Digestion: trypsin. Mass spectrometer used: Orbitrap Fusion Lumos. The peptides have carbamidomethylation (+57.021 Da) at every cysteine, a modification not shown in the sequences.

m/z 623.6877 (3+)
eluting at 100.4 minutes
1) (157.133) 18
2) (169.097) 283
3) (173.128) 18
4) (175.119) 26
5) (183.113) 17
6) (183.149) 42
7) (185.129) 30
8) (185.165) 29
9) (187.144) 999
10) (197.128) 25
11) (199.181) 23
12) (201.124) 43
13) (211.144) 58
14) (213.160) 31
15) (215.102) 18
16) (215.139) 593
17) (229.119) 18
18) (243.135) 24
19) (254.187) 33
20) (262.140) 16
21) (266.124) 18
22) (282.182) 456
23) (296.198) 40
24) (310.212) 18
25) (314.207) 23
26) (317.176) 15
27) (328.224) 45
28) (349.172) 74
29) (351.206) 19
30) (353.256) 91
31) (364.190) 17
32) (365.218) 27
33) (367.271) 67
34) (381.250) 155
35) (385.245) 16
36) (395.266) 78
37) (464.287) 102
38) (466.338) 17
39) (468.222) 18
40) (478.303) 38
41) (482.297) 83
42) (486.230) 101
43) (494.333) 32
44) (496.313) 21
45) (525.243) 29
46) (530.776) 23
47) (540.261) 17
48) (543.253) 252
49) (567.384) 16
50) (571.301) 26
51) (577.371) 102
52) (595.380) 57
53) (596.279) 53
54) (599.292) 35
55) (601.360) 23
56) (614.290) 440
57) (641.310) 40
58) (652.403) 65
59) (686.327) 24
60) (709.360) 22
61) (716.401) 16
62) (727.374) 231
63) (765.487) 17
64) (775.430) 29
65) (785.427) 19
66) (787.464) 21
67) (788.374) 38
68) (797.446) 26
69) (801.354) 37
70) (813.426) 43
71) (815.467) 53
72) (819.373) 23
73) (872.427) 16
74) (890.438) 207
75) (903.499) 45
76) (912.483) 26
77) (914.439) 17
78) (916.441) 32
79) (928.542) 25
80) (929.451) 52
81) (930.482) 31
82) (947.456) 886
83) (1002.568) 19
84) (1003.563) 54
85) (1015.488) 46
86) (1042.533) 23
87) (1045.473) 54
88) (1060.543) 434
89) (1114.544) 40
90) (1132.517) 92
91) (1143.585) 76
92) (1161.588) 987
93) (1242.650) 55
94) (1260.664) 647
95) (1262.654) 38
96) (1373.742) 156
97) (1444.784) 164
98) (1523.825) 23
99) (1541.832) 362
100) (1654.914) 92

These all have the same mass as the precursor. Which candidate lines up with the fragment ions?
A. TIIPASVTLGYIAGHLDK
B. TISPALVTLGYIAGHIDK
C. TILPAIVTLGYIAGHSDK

Best fit: C

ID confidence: high
Interpreted peaks: 262.140 (y2); 349.172 (y3); 486.230 (y4); 543.253 (y5); 614.290 (y6); 727.374 (y7); 364.190 (y7++); 890.438 (y8); 947.456 (y9); 1060.543 (y10); 530.776 (y10++); 1161.588 (y11); 1260.664 (y12); 1373.742 (y13); 1444.784 (y14); 1541.832 (y15); 1654.914 (y16); 215.139 (b2); 328.224 (b3); 496.313 (b5); 468.222 (y4-H2O); 525.243 (y5-H2O); 596.279 (y6-H2O); 709.360 (y7-H2O); 872.427 (y8-H2O); 929.451 (y9-H2O); 1042.533 (y10-H2O); 1143.585 (y11-H2O); 1242.650 (y12-H2O); 1523.825 (y15-H2O); 197.128 (b2-H2O); 310.212 (b3-H2O); 478.303 (b5-H2O); 187.144 (a2); 157.133 (int(AI-CO)); 169.097 (int(PA)); 173.128 (int(VT-CO)); 183.113 (int(VT-H2O)); 183.149 (int(LP-CO)); 185.129 (int(AI)); 185.165 (int(IV-CO)); 201.124 (int(VT)); 211.144 (int(LP)); 213.160 (int(IV)); 266.124 (int(AGH)); 282.182 (int(LPA)); 296.198 (int(IVT-H2O)); 314.207 (int(IVT)); 381.250 (int(PAIV)); 385.245 (int(AIVT)); 395.266 (int(ILPA)); 482.297 (int(PAIVT)); 595.380 (int(PAIVTL))